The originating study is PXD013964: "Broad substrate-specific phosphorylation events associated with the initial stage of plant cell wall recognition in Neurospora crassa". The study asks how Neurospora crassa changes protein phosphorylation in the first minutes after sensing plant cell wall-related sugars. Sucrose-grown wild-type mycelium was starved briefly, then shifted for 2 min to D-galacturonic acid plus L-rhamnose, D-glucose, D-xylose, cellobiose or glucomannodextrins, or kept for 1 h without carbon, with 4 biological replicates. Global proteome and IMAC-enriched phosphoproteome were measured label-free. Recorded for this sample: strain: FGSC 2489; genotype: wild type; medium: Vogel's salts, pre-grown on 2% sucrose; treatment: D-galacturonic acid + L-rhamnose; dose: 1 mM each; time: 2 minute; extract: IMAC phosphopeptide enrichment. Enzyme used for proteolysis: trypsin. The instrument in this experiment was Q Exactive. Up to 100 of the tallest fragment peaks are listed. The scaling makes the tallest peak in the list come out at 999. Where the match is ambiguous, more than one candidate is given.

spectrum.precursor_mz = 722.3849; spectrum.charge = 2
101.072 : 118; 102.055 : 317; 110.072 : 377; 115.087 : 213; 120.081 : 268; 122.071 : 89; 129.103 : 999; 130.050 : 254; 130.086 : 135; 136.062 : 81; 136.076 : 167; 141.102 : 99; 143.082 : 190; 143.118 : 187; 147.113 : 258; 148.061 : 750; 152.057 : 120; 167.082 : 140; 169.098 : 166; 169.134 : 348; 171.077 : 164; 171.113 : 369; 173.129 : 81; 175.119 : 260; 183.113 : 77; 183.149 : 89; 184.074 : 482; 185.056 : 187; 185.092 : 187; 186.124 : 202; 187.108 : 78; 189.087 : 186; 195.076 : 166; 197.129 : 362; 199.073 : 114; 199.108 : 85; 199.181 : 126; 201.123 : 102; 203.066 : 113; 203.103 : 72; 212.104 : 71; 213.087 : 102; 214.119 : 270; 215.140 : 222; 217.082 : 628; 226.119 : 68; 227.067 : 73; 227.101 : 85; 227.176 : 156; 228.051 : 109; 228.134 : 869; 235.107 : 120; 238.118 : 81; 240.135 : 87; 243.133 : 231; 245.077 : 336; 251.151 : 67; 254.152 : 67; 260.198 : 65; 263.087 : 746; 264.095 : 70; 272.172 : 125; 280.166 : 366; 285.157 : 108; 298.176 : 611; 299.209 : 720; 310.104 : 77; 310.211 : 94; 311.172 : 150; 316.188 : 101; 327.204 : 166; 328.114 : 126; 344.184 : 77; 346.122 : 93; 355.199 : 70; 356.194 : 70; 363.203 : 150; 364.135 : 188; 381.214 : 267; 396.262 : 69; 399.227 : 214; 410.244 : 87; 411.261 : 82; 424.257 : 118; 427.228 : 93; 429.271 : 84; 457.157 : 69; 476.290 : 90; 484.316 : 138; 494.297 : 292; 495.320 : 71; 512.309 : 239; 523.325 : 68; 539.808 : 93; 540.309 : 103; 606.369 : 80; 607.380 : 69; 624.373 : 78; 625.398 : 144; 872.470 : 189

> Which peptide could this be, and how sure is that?
  LGGVPVTTLLETDE [99%]

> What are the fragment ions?
228.13: b3
148.06: y1
263.09: y2
299.21: a4
298.18: PVT internal
171.11: b2
280.17: PVT-H2O internal
245.08: y2-H2O
102.06: imm(E)
214.12: GGV internal
130.05: y1-H2O
512.31: PVTTL internal
399.23: PVTT internal
364.14: y3
143.12: a2
327.20: b4
311.17: GGVP internal
625.40: PVTTLL internal
424.26: b5
316.19: TTL internal
346.12: y3-H2O
429.27: TTLL internal
606.37: b7-H2O
624.37: b7
344.18: LET internal
396.26: a5
523.33: b6
254.15: GVP internal

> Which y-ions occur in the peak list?
y1, y2 and y3.

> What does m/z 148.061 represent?
The peak at m/z 148.061 is the ion y1, which here means the last residue (E), charge 1+.

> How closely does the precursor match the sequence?
Calculation gives m/z 722.3825, hence an error of +3.3 ppm.

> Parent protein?
adenine phosphoribosyltransferase (NCU02090, Q7SCM0), residues 213 to 226.